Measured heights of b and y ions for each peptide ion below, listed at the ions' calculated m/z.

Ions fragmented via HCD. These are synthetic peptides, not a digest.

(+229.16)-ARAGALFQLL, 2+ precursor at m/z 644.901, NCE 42
132.1019 190 y1
245.1860 160 y2
301.2073 40 b1
328.7057 200 b5(2+)
385.2477 440 b6(2+)
457.3084 60 b2
458.7820 599 b7(2+)
522.8112 999 b8(2+)
528.3455 10 b3
579.3533 40 b9(2+)
585.3670 40 b4
656.4041 160 b5
761.4556 10 y7
769.4882 300 b6
916.5566 320 b7
1044.6152 150 b8

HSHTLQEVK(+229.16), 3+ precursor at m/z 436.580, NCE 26
225.0982 70 b2
232.1060 230 b4(2+)
238.1757 160 y2(2+)
288.6481 230 b5(2+)
352.6774 539 b6(2+)
362.1571 110 b3
376.2757 999 y1
417.1987 430 b7(2+)
463.2048 160 b4
475.3441 549 y2
576.2889 230 b5
604.3867 699 y3
704.3475 80 b6
732.4453 270 y4
833.3900 90 b7

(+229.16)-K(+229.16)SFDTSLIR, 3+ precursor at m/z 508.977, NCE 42
175.1190 949 y1
288.2030 90 y2
294.2177 80 b1(2+)
337.7337 80 b2(2+)
401.2871 70 y3
411.2679 90 b3(2+)
468.7814 999 b4(2+)
488.3191 110 y4
519.3052 350 b5(2+)
562.8212 549 b6(2+)
587.4281 30 b1
589.3668 639 y5
619.3633 80 b7(2+)
675.9053 40 b8(2+)
704.3937 90 y6
851.4622 40 y7
936.5555 40 b4
938.4942 120 y8
1037.6031 20 b5
1124.6353 30 b6

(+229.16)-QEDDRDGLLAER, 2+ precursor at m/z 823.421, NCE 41
175.1190 999 y1
304.1616 60 y2
358.2288 220 b1
375.1987 100 y3
465.2618 100 y8(2+)
487.2714 150 b2
488.2827 110 y4
494.7303 70 b6(2+)
522.7753 150 y9(2+)
579.7831 50 b8(2+)
580.2888 50 y10(2+)
602.2983 320 b3
636.3251 60 b9(2+)
658.3882 689 y6
671.8436 50 b10(2+)
717.3253 290 b4
736.3649 90 b11(2+)
773.4152 260 y7
873.4264 70 b5
929.5163 60 y8
988.4533 100 b6

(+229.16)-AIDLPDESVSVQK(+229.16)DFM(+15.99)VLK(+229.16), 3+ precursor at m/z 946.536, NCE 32
301.2073 260 b1
376.2757 380 y1
414.2914 150 b2
489.3598 150 y2
529.3184 999 b3
588.4282 70 y3
642.4024 350 b4
739.4551 20 b5
854.4821 150 b6
882.5320 50 y5
921.0247 40 b13(2+)
978.5381 140 b14(2+)
983.5247 80 b7
992.5631 20 y13(2+)
997.5590 50 y6
1070.5568 60 b8
1098.6029 40 y15(2+)
1155.1450 20 y16(2+)
1169.6251 40 b9
1256.6571 50 b10

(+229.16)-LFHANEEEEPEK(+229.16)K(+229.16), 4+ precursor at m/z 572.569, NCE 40
314.1944 519 b3(2+)
320.5479 10 y4(3+)
343.2543 340 b1
349.7130 110 b4(2+)
367.2704 100 y2(2+)
376.2757 110 y1
406.7345 200 b5(2+)
431.7917 50 y3(2+)
471.2558 120 b6(2+)
480.3181 649 y4(2+)
490.3227 999 b2
535.7770 30 b7(2+)
544.8394 130 y5(2+)
609.3607 150 y6(2+)
627.3816 220 b3
673.8820 120 y7(2+)
698.4187 60 b4
733.5336 20 y2
738.4033 70 y8(2+)
795.4248 60 y9(2+)
812.4617 20 b5
830.9434 30 y10(2+)
862.5762 10 y3
941.5042 10 b6
959.6290 70 y4
1199.5895 10 b8

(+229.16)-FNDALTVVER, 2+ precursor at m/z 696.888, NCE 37
175.1190 999 y1
304.1616 100 y2
377.2386 230 b1
403.2299 100 y3
491.2816 130 b2
502.2984 80 y4
603.3461 100 y5
606.3085 959 b3
677.3456 579 b4
716.4301 90 y6
787.4672 949 y7
790.4297 480 b5
891.4774 509 b6
902.4942 130 y8
990.5458 230 b7
1016.5371 290 y9
1089.6141 120 b8
1218.6567 200 b9

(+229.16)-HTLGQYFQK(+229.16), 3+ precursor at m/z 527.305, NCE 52
184.1182 130 b1(2+)
234.6420 140 b2(2+)
291.1841 10 b3(2+)
319.6948 30 b4(2+)
367.2291 999 b1
376.2757 689 y1
383.7241 20 b5(2+)
468.2768 649 b2
504.3343 310 y2
581.3608 170 b3
638.3823 240 b4
651.4027 90 y3
766.4409 60 b5
814.4661 20 y4

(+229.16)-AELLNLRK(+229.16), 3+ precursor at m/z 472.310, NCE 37
266.6920 30 y2(2+)
301.2073 130 b1
323.2341 90 y3(2+)
376.2757 709 y1
380.2556 40 y4(2+)
430.2499 819 b2
436.7976 40 y5(2+)
493.3396 270 y6(2+)
520.3267 130 b7(2+)
532.3768 20 y2
543.3340 999 b3
557.8609 170 y7(2+)
656.4180 400 b4
759.5038 40 y4
770.4610 250 b5
872.5879 40 y5
883.5450 60 b6

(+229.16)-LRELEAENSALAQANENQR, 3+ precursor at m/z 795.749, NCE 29
175.1190 129 y1
250.1813 21 b2(2+)
303.1775 54 y2
314.7026 43 b3(2+)
343.2543 21 b1
371.2447 21 b4(2+)
417.2205 150 y3
430.2045 21 y7(2+)
435.7660 183 b5(2+)
465.7230 21 y8(2+)
471.2845 75 b6(2+)
499.3554 11 b2
535.8058 279 b7(2+)
546.2631 75 y4
592.8273 516 b8(2+)
636.3433 849 b9(2+)
660.3060 311 y5
671.8618 999 b10(2+)
728.4039 537 b11(2+)
731.3431 591 y6
741.4821 21 b4
763.9224 290 b12(2+)
827.9517 161 b13(2+)
859.4017 569 y7
863.4703 54 b14(2+)
870.5247 75 b5
920.4918 32 b15(2+)
930.4388 967 y8
941.5618 43 b6
985.0131 21 b16(2+)
1043.5228 440 y9
1070.6044 129 b7
1106.0638 43 b18(2+)
1114.5599 258 y10
1184.6472 86 b8
1201.5920 97 y11
1271.6793 64 b9
1342.7164 172 b10
1444.6775 11 y13
1455.8004 54 b11
1515.7146 21 y14
1526.8376 43 b12

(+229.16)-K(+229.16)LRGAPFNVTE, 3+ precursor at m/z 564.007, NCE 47
148.0604 999 y1
249.1081 639 y2
294.2177 120 b1(2+)
350.7597 170 b2(2+)
428.8103 190 b3(2+)
457.3210 170 b4(2+)
492.8396 330 b5(2+)
541.3660 400 b6(2+)
587.4281 160 b1
614.9001 420 b7(2+)
671.9216 589 b8(2+)
700.5121 70 b2

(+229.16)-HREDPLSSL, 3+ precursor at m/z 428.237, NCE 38
110.0706 160 Imm-H
132.1019 150 y1
219.1339 70 y2
262.1688 20 b2(2+)
326.6901 50 b3(2+)
367.2291 20 b1
384.2035 999 b4(2+)
432.7299 180 b5(2+)
489.2719 70 b6(2+)
532.7880 30 b7(2+)
576.3040 20 b8(2+)
767.3998 30 b4